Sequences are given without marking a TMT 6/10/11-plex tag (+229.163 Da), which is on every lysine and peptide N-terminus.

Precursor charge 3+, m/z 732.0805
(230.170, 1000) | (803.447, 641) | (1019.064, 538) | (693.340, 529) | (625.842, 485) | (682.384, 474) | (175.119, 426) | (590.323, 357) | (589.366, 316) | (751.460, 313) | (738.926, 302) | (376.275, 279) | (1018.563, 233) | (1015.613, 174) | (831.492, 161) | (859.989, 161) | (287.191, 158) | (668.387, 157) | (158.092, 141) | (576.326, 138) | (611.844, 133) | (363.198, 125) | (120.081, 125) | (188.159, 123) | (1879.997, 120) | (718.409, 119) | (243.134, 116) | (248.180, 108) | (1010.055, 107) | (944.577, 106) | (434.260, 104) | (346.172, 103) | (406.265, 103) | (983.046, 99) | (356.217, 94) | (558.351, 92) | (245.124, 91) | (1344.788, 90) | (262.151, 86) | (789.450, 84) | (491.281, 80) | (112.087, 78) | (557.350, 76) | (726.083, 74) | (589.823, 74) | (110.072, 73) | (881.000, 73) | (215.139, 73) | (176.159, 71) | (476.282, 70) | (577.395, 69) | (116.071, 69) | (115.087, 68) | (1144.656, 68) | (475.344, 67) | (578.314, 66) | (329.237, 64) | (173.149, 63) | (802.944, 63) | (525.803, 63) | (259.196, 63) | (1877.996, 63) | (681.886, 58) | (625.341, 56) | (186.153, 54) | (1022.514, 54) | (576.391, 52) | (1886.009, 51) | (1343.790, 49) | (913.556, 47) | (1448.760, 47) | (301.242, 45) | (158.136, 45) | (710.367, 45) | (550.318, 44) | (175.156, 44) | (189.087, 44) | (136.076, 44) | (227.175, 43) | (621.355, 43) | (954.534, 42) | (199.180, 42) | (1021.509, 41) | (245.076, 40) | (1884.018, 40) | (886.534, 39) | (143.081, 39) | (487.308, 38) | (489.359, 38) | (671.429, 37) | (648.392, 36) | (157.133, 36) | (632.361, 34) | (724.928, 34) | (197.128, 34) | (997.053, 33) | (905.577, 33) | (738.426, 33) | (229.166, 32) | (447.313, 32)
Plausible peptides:
#1 GFGSDKEAILELITSR	99%
Mods: only the fixed ones
Elemental formula: C92[13C]8H166N22[15N]2O30
Theoretical neutral mass: 2193.2411 Da
Intensity explained: 64%
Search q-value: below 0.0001
Protein's organism: Equus caballus
Order not fixed by the main ion series: none
Annotation:
mz,ion
112.087,imm(R-NH3)
120.081,imm(F)
158.092,y1-NH3+
175.119,y1+
189.087,internal-TS
197.128,internal-IT-H2O
199.180,internal-IL-CO
215.139,internal-IT
227.175,internal-IL
230.170,tag ion
243.134,internal-LE
245.124,y2-NH3+
259.196,a1+
262.151,y2+
287.191,b1+
346.172,y3-NH3+
356.217,internal-ILE
363.198,y3+
406.265,a2+
434.260,b2+
476.282,y4+
487.308,internal-KE
491.281,b3+
525.803,b6++
550.318,a4+
578.314,b4+
589.366,y5+
590.323,b7++
625.842,b8++
671.429,internal-KEAI
682.384,b9++
693.340,b5+
718.409,y6+
726.083,p-H2O+++
738.926,b10++
751.460,y11++
803.447,b11++
831.492,y7+
859.989,b12++
881.000,y14++
944.577,y8+
954.534,y15++
1015.613,y9+
1144.656,y10+

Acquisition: organism=Equus caballus. Conditions of this sample: strain: Thoroughbred; material: gluteus medius muscle; mixed groups: 5 RER-susceptible and 5 control horses in one TMT11 multiplex. The digestion used trypsin. The data come from Q Exactive HF.